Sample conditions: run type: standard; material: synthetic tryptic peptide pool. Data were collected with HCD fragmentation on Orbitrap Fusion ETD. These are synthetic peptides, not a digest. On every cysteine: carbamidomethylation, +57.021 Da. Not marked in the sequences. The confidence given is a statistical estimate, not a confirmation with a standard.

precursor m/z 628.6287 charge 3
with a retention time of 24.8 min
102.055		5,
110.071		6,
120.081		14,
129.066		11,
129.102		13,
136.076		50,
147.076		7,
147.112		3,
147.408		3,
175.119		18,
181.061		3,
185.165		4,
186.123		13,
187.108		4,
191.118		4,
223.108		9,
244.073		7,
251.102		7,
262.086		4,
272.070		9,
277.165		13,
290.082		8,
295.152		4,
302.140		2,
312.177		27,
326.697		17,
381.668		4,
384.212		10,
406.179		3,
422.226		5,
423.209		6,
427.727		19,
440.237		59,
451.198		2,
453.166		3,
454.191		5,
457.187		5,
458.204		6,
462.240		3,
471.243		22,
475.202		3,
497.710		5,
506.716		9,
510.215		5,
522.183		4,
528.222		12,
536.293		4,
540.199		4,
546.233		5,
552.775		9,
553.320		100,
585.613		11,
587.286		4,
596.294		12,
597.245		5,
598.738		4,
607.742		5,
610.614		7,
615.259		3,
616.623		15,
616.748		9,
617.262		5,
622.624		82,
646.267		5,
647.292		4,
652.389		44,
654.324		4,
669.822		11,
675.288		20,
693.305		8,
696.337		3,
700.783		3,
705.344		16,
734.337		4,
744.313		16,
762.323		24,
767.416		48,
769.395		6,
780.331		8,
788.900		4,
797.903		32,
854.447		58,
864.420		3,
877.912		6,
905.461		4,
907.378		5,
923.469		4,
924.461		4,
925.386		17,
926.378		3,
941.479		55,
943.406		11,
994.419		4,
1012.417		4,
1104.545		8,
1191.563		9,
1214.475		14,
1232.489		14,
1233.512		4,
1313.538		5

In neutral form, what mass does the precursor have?
That works out to 1882.864 Da: (m/z − 1.00728) × 3.

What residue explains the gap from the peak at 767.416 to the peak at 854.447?
The distance between the peaks is 87.031, which fits the residue mass of serine (S), 87.032.

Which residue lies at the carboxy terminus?
Residue: arginine (R).

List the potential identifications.
1. ECGKAFSYSSDVIQHR [99%]

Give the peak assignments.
{"a1": 102.055, "Imm-H": 110.071, "Imm-F": 120.081, "Imm-Y": 136.076, "y1": 175.119, "int GK": 186.123, "int SY-CO": 223.108, "int SY": 251.102, "a2": 262.086, "b2-H2O": 272.070, "y4++": 277.165, "b2": 290.082, "y2-NH3": 295.152, "int SDV": 302.140, "y2": 312.177, "y5++": 326.697, "b7-H2O++": 381.668, "y6++": 384.212, "y3-H2O": 422.226, "y3-NH3": 423.209, "y7++": 427.727, "y3": 440.237, "int YSSD": 453.166, "b4-H2O": 457.187, "y8-H2O++": 462.240, "y8++": 471.243, "b4": 475.202, "b9-H2O++": 506.716, "b5-H2O": 528.222, "y4-NH3": 536.293, "b5": 546.233, "y9++": 552.775, "y4": 553.320, "y15+++": 585.613, "y10-H2O++": 587.286, "y10++": 596.294, "b11-H2O++": 607.742, "b11++": 616.748, "prec-H2O+++": 622.624, "y5": 652.389, "y11++": 669.822, "b6-H2O": 675.288, "b6": 693.305, "y12-H2O++": 696.337, "y12++": 705.344, "b7-H2O": 762.323, "y6": 767.416, "y13++": 769.395, "b7": 780.331, "y14-H2O++": 788.900, "y14++": 797.903, "y7": 854.447, "y15++": 877.912, "y8-H2O": 923.469, "y8-NH3": 924.461, "b8-H2O": 925.386, "b8-NH3": 926.378, "y8": 941.479, "b8": 943.406, "b9-H2O": 1012.417, "y9": 1104.545, "y10": 1191.563, "b11-H2O": 1214.475, "b11": 1232.489, "b11 iso1": 1233.512, "b12-H2O": 1313.538}